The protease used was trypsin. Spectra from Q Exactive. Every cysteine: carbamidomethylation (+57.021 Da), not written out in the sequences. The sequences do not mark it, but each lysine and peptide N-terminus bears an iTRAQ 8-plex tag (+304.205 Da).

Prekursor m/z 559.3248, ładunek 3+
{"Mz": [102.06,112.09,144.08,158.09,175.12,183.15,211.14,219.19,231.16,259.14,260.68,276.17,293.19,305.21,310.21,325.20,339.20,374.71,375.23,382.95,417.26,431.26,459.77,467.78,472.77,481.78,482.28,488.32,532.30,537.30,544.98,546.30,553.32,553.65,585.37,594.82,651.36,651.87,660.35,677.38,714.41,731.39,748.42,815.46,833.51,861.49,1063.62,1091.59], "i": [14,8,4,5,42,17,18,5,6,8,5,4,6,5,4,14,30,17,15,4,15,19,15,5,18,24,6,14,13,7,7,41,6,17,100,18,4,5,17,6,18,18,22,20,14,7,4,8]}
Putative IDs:
1. NTVEITELPVRT [0.65]
2. NTVEITEPLVRT [0.20]
Measured neutral mass: 1674.953 Da
Ion assignments (best match):
y1-H2O 102.06
Imm-R-NH3 112.09
y2-NH3 259.14
y2 276.17
y5 2+ 293.19
internal LPV 310.21
y3 375.23
parent-H2O 3+ 553.32
parent-NH3 3+ 553.65
y5 585.37
y6 714.41
b4-NH3 731.39
b4 748.42
y7 815.46
a5 833.51
b5 861.49
b7 1091.59